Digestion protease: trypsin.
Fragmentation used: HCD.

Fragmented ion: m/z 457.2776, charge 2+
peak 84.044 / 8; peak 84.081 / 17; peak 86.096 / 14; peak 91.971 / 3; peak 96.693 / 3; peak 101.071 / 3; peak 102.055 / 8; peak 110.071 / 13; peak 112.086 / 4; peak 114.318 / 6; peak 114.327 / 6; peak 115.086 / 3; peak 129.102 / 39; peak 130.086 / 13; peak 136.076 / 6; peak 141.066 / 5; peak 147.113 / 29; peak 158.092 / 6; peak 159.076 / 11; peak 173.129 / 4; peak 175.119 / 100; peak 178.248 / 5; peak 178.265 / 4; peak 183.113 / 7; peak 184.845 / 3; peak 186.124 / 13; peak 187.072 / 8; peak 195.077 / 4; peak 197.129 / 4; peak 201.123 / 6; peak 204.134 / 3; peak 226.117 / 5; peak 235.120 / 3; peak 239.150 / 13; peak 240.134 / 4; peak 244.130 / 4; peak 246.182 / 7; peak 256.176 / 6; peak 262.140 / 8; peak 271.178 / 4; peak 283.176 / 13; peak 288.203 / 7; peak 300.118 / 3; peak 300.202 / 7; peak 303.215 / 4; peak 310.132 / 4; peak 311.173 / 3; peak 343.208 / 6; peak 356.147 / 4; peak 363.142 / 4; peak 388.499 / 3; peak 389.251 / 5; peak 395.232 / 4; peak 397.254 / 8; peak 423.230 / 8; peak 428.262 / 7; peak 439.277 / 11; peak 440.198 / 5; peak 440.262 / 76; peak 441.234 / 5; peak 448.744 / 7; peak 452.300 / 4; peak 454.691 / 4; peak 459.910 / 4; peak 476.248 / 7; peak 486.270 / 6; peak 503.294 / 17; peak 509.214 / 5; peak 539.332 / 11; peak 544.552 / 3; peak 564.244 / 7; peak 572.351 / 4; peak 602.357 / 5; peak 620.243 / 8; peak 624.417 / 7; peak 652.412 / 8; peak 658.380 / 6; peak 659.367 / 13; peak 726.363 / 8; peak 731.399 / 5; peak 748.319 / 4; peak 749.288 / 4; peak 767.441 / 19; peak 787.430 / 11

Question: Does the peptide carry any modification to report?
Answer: No, there is none to report.

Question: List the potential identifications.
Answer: VRPVSIDK (0.95)

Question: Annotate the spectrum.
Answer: K-NH3 immonium 84.08 | L/I immonium 86.10 | R-NH3 immonium 112.09 | y1-H2O 129.10 | y1-NH3 130.09 | y1 147.11 | b2-NH3 239.15 | y2-H2O 244.13 | b2 256.18 | y2 262.14 | b4 452.30 | b5 539.33 | a6 624.42 | b6 652.41 | y6 658.38 | b7 767.44